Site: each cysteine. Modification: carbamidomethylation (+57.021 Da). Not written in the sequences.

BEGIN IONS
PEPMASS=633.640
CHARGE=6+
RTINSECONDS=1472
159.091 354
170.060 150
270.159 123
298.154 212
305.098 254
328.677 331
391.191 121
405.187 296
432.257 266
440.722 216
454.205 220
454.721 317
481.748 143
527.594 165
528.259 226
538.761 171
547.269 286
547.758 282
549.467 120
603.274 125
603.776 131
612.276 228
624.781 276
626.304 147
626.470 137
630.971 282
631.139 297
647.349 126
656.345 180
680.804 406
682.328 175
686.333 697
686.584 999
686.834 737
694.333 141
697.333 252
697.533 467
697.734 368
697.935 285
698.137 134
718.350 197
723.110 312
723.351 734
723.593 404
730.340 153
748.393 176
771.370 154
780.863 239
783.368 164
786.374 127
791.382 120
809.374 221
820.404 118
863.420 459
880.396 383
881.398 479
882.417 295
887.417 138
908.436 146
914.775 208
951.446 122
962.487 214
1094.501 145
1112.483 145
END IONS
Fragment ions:
y4: 432.257
y6 +SH: 656.345
y6++: 328.677
y7 +D: 771.370
y10 +GEH: 1094.501
y10++: 547.758
y11++ +E: 612.276
y12++ +H: 680.804
y12+++: 454.205
y13++ +V: 730.340
y14++ +T: 780.863
y16++ +NV: 887.417
y17++ +Q: 951.446
y22+++: 820.404
y24+++ +DA: 882.417
y25+++ +P: 914.775
b6: 809.374
b6++: 405.187
b7 +V: 908.436
b7++: 454.721
b8++ +F: 528.259
y11-H2O++: 603.274
b2-NH3: 298.154
imm W: 159.091
y11-H2O++ iso1: 603.776
Likeliest peptide: WKNENHVFPDAIGHHIQNVTVHEGEHDSHGSIR - 90%
Modified residues: none | Chemical formula: C165H242N54O51 | Calculated mass: 3795.8003 Da | Cleavages seen: 15 of 32 | Measured neutral mass: 3795.796 Da | Order taken from the database: W1-H6, D10-A11, I12-I16, N18-V19, G24-H26, S28-H29, G30-R33

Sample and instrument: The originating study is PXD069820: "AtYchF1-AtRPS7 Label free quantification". The sample comes from Arabidopsis thaliana. Label-free proteomics of Arabidopsis seedlings overexpressing AtYchF1 or AtRPS7 in their respective knockdown mutant backgrounds. Lines expressing interaction-deficient mutant forms are included to assess the functional significance of the YchF1–RPS7 interaction, with Columbia wild type as a control. The sample was digested using trypsin. MS/MS on Orbitrap Fusion Lumos, fragmentation by HCD.